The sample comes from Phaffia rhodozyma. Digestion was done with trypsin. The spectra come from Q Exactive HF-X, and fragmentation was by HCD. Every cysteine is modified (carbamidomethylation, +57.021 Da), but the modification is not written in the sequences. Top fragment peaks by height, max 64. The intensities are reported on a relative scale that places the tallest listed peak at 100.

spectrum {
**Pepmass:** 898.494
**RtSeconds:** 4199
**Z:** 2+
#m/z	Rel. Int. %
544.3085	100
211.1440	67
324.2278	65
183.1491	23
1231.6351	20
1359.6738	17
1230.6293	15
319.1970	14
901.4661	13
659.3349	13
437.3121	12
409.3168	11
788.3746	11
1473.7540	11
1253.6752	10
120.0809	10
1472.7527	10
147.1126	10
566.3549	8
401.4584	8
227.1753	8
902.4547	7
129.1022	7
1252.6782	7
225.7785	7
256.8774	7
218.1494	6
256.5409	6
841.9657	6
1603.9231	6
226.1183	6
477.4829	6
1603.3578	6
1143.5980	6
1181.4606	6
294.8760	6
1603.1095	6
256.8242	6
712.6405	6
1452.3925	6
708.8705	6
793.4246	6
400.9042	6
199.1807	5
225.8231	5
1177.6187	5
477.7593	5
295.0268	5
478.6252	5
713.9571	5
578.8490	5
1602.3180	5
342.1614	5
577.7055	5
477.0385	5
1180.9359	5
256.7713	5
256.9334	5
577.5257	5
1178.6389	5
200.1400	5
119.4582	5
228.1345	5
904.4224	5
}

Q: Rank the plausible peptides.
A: PLLIESK[GG]LEDPQTAK (high)

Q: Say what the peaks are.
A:
- y1-H2O, 129.1022
- y1, 147.1126
- a2, 183.1491
- int LL-CO, 199.1807
- y2-H2O, 200.1400
- b2, 211.1440
- y2, 218.1494
- int PQ, 226.1183
- int LL, 227.1753
- y3, 319.1970
- b3, 324.2278
- a4, 409.3168
- b4, 437.3121
- y5, 544.3085
- b5, 566.3549
- y6, 659.3349
- y7, 788.3746
- y13++, 793.4246
- y8, 901.4661
- y9, 1143.5980
- y10, 1230.6293
- y10 iso1, 1231.6351
- b10, 1252.6782
- b10 iso1, 1253.6752
- y11, 1359.6738
- y12, 1472.7527
- y12 iso1, 1473.7540

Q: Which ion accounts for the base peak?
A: The peak at m/z 544.3085 belongs to y5, i.e. the last 5 residues (PQTAK), charge 1+.

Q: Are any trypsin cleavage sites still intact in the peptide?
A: There are none.

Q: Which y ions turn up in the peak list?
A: y1, y2, y3, y5, y6, y7, y8, y9, y10, y11, y12 and y13.